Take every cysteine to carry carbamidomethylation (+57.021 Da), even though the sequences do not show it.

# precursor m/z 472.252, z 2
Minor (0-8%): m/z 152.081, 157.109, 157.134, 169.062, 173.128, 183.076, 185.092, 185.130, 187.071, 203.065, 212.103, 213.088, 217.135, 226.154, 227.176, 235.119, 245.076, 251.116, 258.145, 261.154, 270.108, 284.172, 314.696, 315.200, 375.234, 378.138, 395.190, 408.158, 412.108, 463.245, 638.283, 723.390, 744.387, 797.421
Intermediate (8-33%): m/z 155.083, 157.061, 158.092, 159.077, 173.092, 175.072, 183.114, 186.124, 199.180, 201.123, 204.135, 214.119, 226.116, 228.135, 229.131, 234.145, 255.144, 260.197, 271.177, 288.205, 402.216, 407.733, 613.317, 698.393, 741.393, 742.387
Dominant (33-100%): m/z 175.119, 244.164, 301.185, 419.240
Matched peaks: y1 +R 175.119 | y2 +L 288.205 | y3 +S 375.234 | y5++ +RP 314.696 | y7++ +GE 407.733 | b2 +EG 187.071 | y1-H2O 157.109 | y1-NH3 158.092 | y2-NH3 271.177 | y4-NH3++ 228.135 | y7-NH3 797.421 | b2-H2O 169.062 | b6-H2O 638.283 | a2 159.077 | precursor-H2O++ 463.245
Candidate: EGERPSLR
Match probability: 75%
Observed mass: 942.489 Da

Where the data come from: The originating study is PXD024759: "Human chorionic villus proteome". Sample species: Homo sapiens. Sample details: material: chorionic villus. Protein cleavage by trypsin. What were the spectra measured on? Q Exactive.